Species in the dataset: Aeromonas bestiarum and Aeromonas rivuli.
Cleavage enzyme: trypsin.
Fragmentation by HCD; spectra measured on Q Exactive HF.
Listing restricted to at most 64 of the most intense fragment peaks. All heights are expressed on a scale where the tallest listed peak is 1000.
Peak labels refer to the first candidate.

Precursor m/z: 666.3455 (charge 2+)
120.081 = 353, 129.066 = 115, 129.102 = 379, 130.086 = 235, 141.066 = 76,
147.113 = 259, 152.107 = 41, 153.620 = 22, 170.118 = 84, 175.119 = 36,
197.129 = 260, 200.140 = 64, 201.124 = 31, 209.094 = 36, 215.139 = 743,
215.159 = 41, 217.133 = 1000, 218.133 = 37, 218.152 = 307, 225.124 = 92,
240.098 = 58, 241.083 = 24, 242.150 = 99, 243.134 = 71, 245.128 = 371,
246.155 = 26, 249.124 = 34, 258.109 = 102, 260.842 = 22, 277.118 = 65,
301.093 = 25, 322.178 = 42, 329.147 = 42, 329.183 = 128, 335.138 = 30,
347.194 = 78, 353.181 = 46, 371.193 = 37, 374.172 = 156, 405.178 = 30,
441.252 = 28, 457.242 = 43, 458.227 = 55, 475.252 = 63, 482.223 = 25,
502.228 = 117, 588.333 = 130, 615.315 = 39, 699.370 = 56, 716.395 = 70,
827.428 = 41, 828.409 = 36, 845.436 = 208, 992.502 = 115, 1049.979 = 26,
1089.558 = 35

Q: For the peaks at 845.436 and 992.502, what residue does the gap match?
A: Peak-to-peak difference 147.066; matches phenylalanine (F), residue mass 147.068.

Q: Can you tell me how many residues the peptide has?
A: A total of 11 residues.

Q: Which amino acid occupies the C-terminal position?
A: K, that is, lysine.

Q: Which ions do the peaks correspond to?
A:
120.081: imm. F
129.102: y1-H2O
130.086: y1-NH3
147.113: y1
200.140: y2-H2O
201.124: y2-NH3
215.139: a2
217.133: int(PF-CO)
218.152: y2
225.124: b2-H2O
240.098: int(EQ-H2O)
242.150: int(QL)
243.134: b2
245.128: int(PF)
249.124: int(FE-CO)
258.109: int(EQ)
277.118: int(FE)
322.178: b3-H2O
329.147: int(QEA)
329.183: y3-H2O
347.194: y3
353.181: int(EQL-H2O)
371.193: int(EQL)
374.172: int(PFE)
405.178: int(FEQ)
457.242: y4-H2O
458.227: y4-NH3
475.252: y4
502.228: int(PFEQ)
588.333: y5
615.315: int(PFEQL)
699.370: y6-NH3
716.395: y6
827.428: y7-H2O
828.409: y7-NH3
845.436: y7
992.502: y8
1089.558: y9

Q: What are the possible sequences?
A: ELPFEQLQEAK
Match probability: 0.99

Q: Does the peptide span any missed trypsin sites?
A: No missed cleavages.

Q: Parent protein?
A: DNA-binding protein (C1C91_14865, A0A081LHP9, Aeromonas caviae), residues 20 to 30 (shared; other genes: 1).

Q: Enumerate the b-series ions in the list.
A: b2.

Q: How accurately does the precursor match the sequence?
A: Calculated m/z 666.3457 implies an error of -0.3 ppm.